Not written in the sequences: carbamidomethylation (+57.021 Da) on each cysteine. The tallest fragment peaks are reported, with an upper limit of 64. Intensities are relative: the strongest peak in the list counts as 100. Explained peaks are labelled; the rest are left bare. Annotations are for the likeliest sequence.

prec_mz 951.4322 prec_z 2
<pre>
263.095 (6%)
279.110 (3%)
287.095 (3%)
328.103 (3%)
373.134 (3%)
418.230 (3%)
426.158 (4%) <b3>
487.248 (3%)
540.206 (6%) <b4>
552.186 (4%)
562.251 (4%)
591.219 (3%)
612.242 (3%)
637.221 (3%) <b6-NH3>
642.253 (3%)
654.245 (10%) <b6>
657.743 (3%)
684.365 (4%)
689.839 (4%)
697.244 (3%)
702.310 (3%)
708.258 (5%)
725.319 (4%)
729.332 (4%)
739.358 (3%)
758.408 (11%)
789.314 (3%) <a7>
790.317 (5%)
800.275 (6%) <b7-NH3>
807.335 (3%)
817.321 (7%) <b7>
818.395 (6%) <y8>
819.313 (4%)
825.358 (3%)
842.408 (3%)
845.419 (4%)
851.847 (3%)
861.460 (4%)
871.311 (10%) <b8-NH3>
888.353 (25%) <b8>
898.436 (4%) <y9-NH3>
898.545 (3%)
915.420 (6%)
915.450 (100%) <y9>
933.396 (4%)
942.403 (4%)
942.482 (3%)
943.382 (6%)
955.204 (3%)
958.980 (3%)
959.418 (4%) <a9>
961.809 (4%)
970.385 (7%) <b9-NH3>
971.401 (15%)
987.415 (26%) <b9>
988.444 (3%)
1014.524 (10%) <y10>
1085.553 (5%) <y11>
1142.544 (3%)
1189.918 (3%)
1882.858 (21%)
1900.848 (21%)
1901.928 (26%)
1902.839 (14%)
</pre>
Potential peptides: {"DFYNGGYAVPGLDDTAAR": 0.90}
Precursor mass error: -4.9 ppm | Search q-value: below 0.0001 | Order not fixed by the main ion series: D1-Y3, G11-R18

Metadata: Digested with trypsin.